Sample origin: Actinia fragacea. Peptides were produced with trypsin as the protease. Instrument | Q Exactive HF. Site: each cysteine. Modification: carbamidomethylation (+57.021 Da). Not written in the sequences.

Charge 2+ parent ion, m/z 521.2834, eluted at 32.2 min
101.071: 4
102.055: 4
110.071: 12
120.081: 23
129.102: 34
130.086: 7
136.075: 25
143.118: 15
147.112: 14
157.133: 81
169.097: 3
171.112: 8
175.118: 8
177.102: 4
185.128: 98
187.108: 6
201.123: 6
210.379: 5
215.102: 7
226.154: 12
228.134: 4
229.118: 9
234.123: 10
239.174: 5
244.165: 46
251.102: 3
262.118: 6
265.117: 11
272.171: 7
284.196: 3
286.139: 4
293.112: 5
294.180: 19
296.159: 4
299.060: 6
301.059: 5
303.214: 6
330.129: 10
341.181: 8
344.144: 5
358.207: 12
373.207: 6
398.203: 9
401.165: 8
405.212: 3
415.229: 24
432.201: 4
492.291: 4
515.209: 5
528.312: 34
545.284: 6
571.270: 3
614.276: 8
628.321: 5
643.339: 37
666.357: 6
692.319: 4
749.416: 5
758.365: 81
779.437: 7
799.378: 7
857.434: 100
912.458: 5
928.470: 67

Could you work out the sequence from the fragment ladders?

A neutral mass of 1040.552 Da follows from the precursor at m/z 521.2834 with charge 2+.

y series, read from the C-terminus, starting from water plus a proton (19.018):
y1 147.112: +128.094 = K
y2 244.165: +97.053 = P
y3 358.207: +114.042 = N
y4 415.229: +57.022 = G
y5 528.312: +113.083 = L/I
y6 643.339: +115.027 = D
y7 758.365: +115.026 = D
y8 857.434: +99.069 = V
y9 928.470: +71.036 = A
MH+ exceeds the last y ion by 113.09, corresponding to L/I

b series, read from the N-terminus, beginning at a proton (1.007):
b2 185.128: +184.121 = possibly A + L/I
b3 284.196: +99.068 = V

Matched to IAVDDLGNPK, 1040.550 Da calc. Caveat: nothing in these steps tells L from I.

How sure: 0.99
Peak annotations: 129.102 is y1-H2O, 130.086 is y1-NH3, 143.118 is int AV-CO, 147.112 is y1, 157.133 is a2, 171.112 is int AV, 185.128 is b2, 187.108 is int VD-CO, 201.123 is int DL-CO, 215.102 is int VD, 226.154 is y2-H2O, 229.118 is int DL, 244.165 is y2, 284.196 is b3, 286.139 is int AVD, 330.129 is int VDD, 341.181 is y3-NH3, 344.144 is int DDL, 358.207 is y3, 398.203 is y4-NH3, 401.165 is int AVDD, 415.229 is y4, 528.312 is y5, 643.339 is y6, 758.365 is y7, 857.434 is y8, 928.470 is y9